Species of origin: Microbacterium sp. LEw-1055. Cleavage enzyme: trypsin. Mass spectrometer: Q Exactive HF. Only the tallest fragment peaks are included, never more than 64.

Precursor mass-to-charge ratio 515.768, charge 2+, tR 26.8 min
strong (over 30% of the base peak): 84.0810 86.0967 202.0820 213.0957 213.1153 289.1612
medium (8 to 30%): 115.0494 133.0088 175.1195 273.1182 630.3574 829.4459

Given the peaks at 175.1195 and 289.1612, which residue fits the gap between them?
Gap of 114.0417 observed, consistent with residue mass 114.0429 for asparagine (N).

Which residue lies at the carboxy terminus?
That is arginine (R).

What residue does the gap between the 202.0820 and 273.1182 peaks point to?
The separation is 71.0362, consistent with alanine (A) at residue mass 71.0371.

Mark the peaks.
175.1195 is y1, 289.1612 is y2, 630.3574 is y5, 829.4459 is y7, 202.0820 is b2, 273.1182 is b3, 86.0967 is immonium L/I

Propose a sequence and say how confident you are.
SNAQLIDNR - very strong, 99%

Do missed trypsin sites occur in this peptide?
The peptide contains none.

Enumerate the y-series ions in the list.
y1, y2, y5 and y7.

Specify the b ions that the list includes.
b2 and b3.